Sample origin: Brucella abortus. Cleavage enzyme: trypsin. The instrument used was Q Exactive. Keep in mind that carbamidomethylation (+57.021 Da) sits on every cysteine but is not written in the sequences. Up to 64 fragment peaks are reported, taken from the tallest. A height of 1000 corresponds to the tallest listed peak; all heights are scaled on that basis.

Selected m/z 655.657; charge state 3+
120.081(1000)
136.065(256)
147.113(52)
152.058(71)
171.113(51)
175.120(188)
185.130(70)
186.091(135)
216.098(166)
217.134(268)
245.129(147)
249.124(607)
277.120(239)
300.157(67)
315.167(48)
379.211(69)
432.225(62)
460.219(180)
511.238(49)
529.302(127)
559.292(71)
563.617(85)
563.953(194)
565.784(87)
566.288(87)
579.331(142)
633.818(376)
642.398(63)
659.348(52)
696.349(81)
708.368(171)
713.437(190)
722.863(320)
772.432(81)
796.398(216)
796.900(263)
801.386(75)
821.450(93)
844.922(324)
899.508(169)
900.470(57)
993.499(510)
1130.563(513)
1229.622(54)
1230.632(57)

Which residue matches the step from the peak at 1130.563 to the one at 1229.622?
Difference 99.059, in line with valine (V) (residue mass 99.068).

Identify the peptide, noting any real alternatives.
{"FEPFSQVHGDIESLGFR": "99%"}

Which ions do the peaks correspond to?
m/z 120.081: imm F
m/z 249.124: a2
m/z 1130.563: y10
m/z 993.499: y9
m/z 844.922: y15^2
m/z 722.863: y13^2
m/z 217.134: PF-28 internal
m/z 796.900: y14^2+i
m/z 277.120: b2
m/z 796.398: y14^2
m/z 175.120: y1
m/z 460.219: PFSQ internal
m/z 708.368: y6
m/z 216.098: SQ internal
m/z 245.129: PF internal
m/z 579.331: y5
m/z 821.450: y7
m/z 566.288: y10^2+i
m/z 565.784: y10^2
m/z 563.617: y15^3
m/z 696.349: PFSQVH internal
m/z 559.292: PFSQV internal
m/z 379.211: y3
m/z 1230.632: y11+i
m/z 1229.622: y11
m/z 171.113: LG internal
m/z 315.167: SQV internal